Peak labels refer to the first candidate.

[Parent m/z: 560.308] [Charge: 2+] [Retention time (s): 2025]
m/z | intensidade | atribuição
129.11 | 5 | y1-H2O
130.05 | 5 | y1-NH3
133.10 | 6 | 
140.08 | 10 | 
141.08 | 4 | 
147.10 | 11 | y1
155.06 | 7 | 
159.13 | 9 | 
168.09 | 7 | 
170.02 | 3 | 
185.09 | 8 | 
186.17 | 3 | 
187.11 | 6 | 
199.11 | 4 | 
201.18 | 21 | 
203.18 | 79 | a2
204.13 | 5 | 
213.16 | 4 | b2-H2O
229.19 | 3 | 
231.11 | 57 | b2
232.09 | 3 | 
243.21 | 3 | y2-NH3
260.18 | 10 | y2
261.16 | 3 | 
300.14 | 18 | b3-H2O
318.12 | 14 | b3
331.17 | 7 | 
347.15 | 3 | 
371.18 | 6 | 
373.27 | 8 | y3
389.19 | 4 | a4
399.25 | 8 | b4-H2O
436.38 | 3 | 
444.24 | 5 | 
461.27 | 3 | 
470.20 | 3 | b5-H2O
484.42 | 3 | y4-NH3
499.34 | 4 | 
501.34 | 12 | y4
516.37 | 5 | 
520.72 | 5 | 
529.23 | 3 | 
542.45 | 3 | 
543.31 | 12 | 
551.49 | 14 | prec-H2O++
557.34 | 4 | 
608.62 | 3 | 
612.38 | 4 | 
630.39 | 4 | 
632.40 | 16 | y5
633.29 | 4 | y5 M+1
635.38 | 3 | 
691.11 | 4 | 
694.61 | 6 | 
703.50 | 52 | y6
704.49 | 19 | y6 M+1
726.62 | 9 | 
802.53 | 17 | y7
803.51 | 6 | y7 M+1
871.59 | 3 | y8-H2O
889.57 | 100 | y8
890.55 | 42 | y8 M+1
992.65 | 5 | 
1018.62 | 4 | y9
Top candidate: TESVAMQLLK (99%)
Elemental formula: C48H86N12O16S; Intensity explained: 72%; Bond coverage: 9 of 9; Protein match: non-specific serine/threonine protein kinase (Ccel_1535, B8I261); Location: 509-518; Precursor neutral mass: 1118.601 Da

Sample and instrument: The proteins had been digested by trypsin. Measured on LTQ Orbitrap Elite (HCD). Fragment tolerance: 0.5 m/z.